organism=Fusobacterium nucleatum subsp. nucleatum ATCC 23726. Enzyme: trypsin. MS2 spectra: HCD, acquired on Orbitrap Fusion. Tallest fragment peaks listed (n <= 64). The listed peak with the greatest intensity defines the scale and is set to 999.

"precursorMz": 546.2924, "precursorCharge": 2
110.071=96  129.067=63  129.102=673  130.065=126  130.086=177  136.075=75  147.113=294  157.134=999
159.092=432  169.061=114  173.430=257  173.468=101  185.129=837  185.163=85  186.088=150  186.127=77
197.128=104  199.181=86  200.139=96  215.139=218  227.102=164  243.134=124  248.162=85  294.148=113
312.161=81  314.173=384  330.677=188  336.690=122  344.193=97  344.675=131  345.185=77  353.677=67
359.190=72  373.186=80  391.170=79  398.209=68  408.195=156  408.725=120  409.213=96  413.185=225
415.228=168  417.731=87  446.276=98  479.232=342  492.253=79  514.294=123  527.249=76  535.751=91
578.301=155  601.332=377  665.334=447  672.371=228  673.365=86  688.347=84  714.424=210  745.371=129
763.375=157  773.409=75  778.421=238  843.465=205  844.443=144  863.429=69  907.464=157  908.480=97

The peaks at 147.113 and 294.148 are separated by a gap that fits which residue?
Gap: 147.035 | Match: methionine (M) with oxidation | Residue mass: 147.035

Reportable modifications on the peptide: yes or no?
Yes, the following: oxidation on M9.

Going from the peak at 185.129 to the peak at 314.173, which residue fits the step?
Between the peaks lies a gap of 129.044, matching glutamate (E), for which the residue mass is 129.043.

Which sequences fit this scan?
ALEISVANM[+15.9949]K
Reliability: 99%

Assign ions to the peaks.
y1-18 (129.10), y1-17 (130.09), y1 (147.11), a2 (157.13), b2 (185.13), y2 (294.15), b3 (314.17), y3-64 (344.19), y3-17 (391.17), y3 (408.20), y4 (479.23), b5 (514.29), y5 (578.30), y6-64 (601.33), y6 (665.33), y7-64 (714.42), y7 (778.42), y8-64 (843.47), y8 (907.46)

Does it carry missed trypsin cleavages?
Missed cleavages: none.

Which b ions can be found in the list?
b2, b3 and b5.

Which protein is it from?
Cysteine desulfurase (nifS, D5RE20), residues 248 to 257.

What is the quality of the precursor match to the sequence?
Computed m/z 546.2919, giving +0.9 ppm error.